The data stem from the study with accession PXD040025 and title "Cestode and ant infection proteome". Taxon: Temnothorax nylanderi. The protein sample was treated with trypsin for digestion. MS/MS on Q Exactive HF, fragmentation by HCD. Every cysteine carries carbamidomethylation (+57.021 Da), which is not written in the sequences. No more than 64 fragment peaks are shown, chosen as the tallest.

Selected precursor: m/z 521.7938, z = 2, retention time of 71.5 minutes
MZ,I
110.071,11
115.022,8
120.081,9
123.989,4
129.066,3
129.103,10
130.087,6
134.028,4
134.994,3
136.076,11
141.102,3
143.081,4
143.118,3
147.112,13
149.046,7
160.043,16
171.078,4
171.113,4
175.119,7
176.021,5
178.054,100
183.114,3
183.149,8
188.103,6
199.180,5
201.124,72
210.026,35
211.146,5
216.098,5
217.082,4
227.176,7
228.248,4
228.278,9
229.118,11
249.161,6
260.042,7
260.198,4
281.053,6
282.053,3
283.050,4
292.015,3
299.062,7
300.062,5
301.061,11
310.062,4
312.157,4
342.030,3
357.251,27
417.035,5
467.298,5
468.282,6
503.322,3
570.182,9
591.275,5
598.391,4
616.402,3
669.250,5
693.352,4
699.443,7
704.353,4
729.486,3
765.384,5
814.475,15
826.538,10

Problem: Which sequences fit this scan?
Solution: {"DLDTLQPLK": "99%"}

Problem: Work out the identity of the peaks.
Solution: y_1+ (147.112); y_2+ (260.198); y_3+ (357.251); y_5+ (598.391); y_6+ (699.443); y_7+ (814.475); b_2+ (229.118); y_1-H2O+ (129.103); y_1-NH3+ (130.087); y_4-H2O+ (467.298); y_4-NH3+ (468.282); b_7-H2O+ (765.384); a_2+ (201.124)

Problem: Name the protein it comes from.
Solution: Acidic leucine-rich nuclear phosphoprotein 32 family member A (LOC112454860, A0A6J1PR85, Temnothorax curvispinosus), residues 97 to 105.